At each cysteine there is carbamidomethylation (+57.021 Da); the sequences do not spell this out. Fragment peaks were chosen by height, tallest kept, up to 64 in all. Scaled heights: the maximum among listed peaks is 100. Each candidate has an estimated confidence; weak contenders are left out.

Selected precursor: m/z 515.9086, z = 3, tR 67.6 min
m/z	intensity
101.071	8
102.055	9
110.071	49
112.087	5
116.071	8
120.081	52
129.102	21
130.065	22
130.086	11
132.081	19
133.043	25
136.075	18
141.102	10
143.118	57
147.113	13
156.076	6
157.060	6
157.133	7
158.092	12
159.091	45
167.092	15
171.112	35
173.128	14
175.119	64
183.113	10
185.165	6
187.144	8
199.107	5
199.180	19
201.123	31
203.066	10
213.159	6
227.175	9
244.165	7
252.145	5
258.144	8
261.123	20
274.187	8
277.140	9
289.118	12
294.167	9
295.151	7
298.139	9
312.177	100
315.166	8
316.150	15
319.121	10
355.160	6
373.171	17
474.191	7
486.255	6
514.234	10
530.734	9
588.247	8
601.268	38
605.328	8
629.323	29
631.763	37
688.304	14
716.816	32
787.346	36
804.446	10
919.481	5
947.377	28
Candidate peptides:
1. LGISDICWSSDHR (99%)
Calculated mass: 1544.7042 Da | Precursor mass error: -0.1 ppm | Bond coverage: 11 of 12 | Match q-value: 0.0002 | Observed mass: 1544.704 Da
Ions assigned: 110.071 [imm H], 112.087 [imm R-17], 133.043 [imm C(cam)], 143.118 [a2], 158.092 [y1-17], 159.091 [imm W], 171.112 [b2], 173.128 [int. IS-28], 175.119 [y1], 183.113 [int. IS-18], 201.123 [int. IS], 203.066 [int. SD], 258.144 [int. GIS], 294.167 [y2-18], 295.151 [y2-17], 298.139 [int. ISD-18], 312.177 [y2], 316.150 [int. ISD], 373.171 [int. GISD], 474.191 [y7^2], 486.255 [b5], 514.234 [y4], 530.734 [y8^2], 588.247 [y9^2], 601.268 [y5], 631.763 [y10^2], 688.304 [y11^2], 716.816 [y12^2], 787.346 [y6], 947.377 [y7]

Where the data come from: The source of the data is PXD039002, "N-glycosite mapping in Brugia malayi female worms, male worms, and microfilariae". The biological material was derived from Brugia malayi. Conditions of this sample: material: microfilariae; time: microfilariae; treatment: PNGase F deglycosylation in 18O water; extract: total tryptic peptides (no enrichment). Digestion was done with trypsin. The instrument in this experiment was Q Exactive; ions were fragmented by HCD.